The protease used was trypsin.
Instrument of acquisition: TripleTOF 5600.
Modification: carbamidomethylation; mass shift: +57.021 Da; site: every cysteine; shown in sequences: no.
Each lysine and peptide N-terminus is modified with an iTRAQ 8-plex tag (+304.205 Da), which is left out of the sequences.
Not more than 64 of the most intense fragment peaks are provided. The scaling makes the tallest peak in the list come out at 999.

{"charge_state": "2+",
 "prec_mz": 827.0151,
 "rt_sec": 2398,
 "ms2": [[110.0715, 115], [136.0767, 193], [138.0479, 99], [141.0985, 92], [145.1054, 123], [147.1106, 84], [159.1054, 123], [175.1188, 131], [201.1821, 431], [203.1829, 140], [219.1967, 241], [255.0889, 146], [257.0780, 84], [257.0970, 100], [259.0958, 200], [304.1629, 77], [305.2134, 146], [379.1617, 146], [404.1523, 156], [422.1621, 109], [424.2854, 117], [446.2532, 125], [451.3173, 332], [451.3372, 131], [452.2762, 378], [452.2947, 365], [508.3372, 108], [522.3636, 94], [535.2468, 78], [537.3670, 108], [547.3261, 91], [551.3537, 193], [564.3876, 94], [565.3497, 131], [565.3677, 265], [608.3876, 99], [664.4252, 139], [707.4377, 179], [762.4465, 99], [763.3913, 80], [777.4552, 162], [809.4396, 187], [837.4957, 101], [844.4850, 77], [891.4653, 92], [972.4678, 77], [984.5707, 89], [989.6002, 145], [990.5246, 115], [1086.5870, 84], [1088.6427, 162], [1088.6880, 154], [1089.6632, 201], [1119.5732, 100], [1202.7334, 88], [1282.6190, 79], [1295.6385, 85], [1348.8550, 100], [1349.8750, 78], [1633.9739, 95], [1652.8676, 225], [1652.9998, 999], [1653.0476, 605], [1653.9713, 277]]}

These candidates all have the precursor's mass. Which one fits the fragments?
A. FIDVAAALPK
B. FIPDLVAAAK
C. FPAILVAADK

Answer: B (FIPDLVAAAK). Tally of matched b and y ions: 4 for A, 8 for B and 2 for C.

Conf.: 0.99
Explained peaks: cleaved tag = 305.2134, a1 = 424.2854, y1 = 451.3173, b1 = 452.2762, y2 = 522.3636, a2 = 537.3670, b2 = 565.3677, y4 = 664.4252, b4 = 777.4552, b6 = 989.6002, y8 = 1088.6427